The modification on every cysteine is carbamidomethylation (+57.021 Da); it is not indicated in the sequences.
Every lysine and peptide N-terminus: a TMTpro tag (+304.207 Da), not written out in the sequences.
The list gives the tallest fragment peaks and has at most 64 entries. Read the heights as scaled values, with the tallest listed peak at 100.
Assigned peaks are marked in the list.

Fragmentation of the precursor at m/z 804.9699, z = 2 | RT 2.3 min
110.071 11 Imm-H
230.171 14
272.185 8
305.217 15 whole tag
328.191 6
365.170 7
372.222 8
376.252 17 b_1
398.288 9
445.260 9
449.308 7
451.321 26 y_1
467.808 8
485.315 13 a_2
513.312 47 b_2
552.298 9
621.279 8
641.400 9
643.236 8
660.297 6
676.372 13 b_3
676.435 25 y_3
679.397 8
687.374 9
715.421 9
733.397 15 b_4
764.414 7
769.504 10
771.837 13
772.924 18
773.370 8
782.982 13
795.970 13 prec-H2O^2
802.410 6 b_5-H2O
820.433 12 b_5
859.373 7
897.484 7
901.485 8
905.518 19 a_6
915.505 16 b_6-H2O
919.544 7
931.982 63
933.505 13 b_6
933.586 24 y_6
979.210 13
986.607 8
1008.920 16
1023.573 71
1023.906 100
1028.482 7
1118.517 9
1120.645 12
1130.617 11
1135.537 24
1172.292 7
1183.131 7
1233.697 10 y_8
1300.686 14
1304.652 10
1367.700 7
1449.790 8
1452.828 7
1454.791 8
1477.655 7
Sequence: AHYGSLPQK (confidence 99%)
Mods: only the fixed ones; Theoretical neutral mass: 1607.9281 Da; Error: -1.8 ppm; Species: Homo sapiens

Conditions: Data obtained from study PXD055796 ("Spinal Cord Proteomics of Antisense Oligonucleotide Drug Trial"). In terms of species, the sample is from Homo sapiens. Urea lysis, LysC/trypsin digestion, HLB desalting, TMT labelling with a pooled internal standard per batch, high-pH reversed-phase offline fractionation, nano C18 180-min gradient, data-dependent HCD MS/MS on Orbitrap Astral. Recorded for this sample: run type: fraction series; material: spinal cord tissue; extract: high-pH reversed-phase peptide fraction; fraction: 87. Digestion protease: trypsin. The mass spectrometer used was Orbitrap Astral, with HCD as the fragmentation method.